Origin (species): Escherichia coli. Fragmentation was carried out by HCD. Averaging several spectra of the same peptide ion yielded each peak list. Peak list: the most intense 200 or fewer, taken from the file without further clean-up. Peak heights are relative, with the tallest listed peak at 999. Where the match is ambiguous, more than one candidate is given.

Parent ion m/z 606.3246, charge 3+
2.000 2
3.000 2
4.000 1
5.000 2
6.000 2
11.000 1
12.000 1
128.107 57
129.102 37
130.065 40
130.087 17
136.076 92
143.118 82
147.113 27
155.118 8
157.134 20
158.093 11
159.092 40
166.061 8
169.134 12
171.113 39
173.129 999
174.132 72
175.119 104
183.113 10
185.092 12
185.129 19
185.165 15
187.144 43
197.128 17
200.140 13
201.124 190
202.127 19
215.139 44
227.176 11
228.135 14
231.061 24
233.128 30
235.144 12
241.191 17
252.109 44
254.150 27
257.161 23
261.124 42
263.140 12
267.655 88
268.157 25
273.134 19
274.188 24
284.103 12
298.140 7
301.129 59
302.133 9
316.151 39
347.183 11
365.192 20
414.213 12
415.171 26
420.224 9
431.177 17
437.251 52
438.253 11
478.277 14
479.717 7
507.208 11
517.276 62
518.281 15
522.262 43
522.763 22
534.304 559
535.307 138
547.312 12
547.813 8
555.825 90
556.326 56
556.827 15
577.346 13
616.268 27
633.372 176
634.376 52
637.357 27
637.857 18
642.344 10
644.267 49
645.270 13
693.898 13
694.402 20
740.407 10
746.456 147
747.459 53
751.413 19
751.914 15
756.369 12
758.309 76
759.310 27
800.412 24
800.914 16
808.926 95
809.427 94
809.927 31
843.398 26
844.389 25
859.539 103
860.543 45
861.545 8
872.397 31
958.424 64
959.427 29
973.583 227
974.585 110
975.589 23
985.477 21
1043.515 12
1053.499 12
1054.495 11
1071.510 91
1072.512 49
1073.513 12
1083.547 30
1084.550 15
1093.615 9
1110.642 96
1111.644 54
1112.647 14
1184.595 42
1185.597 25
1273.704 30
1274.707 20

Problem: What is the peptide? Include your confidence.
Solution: SIDDIYHNLLVPYVR (firm, 99%)

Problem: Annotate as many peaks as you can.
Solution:
Y immonium	136.076
y1-17	158.093
VP-28 internal	169.134
a2	173.129
a2 isotope	174.132
y1	175.119
b2-18	183.113
VP internal	197.128
NL-28 internal	200.140
b2	201.124
b2 isotope	202.127
LL internal	227.176
NL internal	228.135
DD internal	231.061
PY-28 internal	233.128
YV-28 internal	235.144
HN internal	252.109
y2-17	257.161
PY internal	261.124
YV internal	263.140
y4^2	267.655
y4^2 isotope	268.157
YH-28 internal	273.134
y2	274.188
b3-18	298.140
YH internal	301.129
YH internal isotope	302.133
b3	316.151
HNL internal	365.192
IYH internal	414.213
YHN internal	415.171
y3-17	420.224
b4	431.177
y3	437.251
y3 isotope	438.253
HNLL internal	478.277
b8^2	479.717
DDIY internal	507.208
y4-17	517.276
y4-17 isotope	518.281
y4	534.304
y4 isotope	535.307
y9-17^2	547.312
y9-17^2 isotope	547.813
y9^2	555.825
y9^2 isotope	556.326
y9^2 2nd isotope	556.827
y5	633.372
y5 isotope	634.376
y10^2	637.357
y10^2 isotope	637.857
y11^2	693.898
y11^2 isotope	694.402
y6	746.456
y6 isotope	747.459
y12^2	751.413
y12^2 isotope	751.914
y13-17^2	800.412
y13-17^2 isotope	800.914
y13^2	808.926
y13^2 isotope	809.427
y13^2 2nd isotope	809.927
b7	844.389
y7	859.539
y7 isotope	860.543
y7 2nd isotope	861.545
b8	958.424
b8 isotope	959.427
y8	973.583
y8 isotope	974.585
y8 2nd isotope	975.589
a9	1043.515
b9-18	1053.499
b9-18 isotope	1054.495
b9	1071.510
b9 isotope	1072.512
b9 2nd isotope	1073.513
y9-17	1093.615
y9	1110.642
y9 isotope	1111.644
y9 2nd isotope	1112.647
b10	1184.595
b10 isotope	1185.597
y10	1273.704
y10 isotope	1274.707

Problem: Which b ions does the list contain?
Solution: b2, b3, b4, b7, b8, b9 and b10.

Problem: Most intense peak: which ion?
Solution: The peak at m/z 173.129 comes from a2, that is, the first 2 residues (SI), charge 1+, minus CO.